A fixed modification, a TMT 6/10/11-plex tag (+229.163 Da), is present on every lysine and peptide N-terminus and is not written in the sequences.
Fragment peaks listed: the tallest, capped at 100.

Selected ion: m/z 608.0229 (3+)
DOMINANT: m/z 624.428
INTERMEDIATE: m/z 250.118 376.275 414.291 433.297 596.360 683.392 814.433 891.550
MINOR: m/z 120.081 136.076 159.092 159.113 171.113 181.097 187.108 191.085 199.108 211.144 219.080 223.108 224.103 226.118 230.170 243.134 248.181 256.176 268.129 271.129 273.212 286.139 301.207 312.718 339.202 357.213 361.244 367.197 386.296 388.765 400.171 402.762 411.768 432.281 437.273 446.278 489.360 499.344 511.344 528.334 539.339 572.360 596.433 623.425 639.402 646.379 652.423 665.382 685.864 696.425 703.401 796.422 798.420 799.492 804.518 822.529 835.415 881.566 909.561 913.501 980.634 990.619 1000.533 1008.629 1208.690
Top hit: AIPLPTSVMSYGK [99%]
Molecular formula: C78[13C]8H142N16[15N]2O22S
Calculated mass: 1821.0476 Da
Intensity explained: 78%
Backbone bonds with an ion: 11 of 12
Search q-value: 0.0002
Measured neutral mass: 1821.047 Da
Order not shown by the fragments: P5-T6
Explained peaks: 136.076: Imm-Y, 159.113: internal SV-CO, 171.113: internal PT-CO, 181.097: internal PT-H2O, 187.108: internal SV, 191.085: internal MS-CO, 199.108: internal PT, 211.144: internal IP, 219.080: internal MS, 230.170: whole tag, 268.129: internal PTS-H2O, 273.212: a1, 286.139: internal PTS, 301.207: b1, 376.275: y1, 386.296: a2, 414.291: b2, 433.297: y2, 511.344: b3, 596.360: y3, 596.433: a4, 624.428: b4, 665.382: y4-H2O, 683.392: y4, 796.422: y5-H2O, 804.518: b6-H2O, 814.433: y5, 822.529: b6, 881.566: a7, 891.550: b7-H2O, 909.561: b7, 913.501: y6, 980.634: a8, 990.619: b8-H2O, 1000.533: y7, 1008.629: b8, 1208.690: b10-H2O

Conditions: The sample under study is from Drosophila melanogaster. Sample details: run type: fraction series; strain: w1118; material: thorax (skeletal muscle), male; mixed conditions: age 1 week and 8 weeks; fraction: 14. Digestion of the proteins employed trypsin. Run on Orbitrap Fusion, fragmented with HCD.